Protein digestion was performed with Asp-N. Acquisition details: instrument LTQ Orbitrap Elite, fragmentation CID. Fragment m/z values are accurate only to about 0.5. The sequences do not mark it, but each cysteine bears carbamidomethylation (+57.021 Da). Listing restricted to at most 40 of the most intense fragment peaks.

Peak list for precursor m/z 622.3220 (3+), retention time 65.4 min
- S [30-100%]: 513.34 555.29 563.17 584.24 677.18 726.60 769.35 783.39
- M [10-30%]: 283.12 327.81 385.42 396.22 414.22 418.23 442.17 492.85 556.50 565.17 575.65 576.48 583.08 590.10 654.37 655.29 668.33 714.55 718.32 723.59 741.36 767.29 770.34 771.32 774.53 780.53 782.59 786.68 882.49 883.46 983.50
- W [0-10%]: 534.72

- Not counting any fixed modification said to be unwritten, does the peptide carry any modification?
  No, there is none to report.

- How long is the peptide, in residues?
  Length: 17 residues.

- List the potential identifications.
  - DGKLVIDGNAIDVHNER | secure, 99%

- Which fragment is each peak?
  {"y3": 418.23, "y4": 555.29, "y5": 654.37, "y5(2+)": 327.81, "y6": 769.35, "y6(2+)": 385.42, "y7": 882.49, "y10(2+)": 563.17, "y12(2+)": 677.18, "y13(2+)": 726.60, "y14(2+)": 783.39, "y15(3+)": 565.17, "y16(3+)": 584.24, "b4": 414.22, "b5": 513.34, "b7": 741.36, "b10": 983.50, "b3-H2O": 283.12, "b4-H2O": 396.22, "y5+i": 655.29, "y6+i": 770.34, "y7+i": 883.46}

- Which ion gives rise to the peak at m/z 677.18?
  The peak at m/z 677.18 belongs to y12(2+), i.e. the last 12 residues (IDGNAIDVHNER), charge 2+.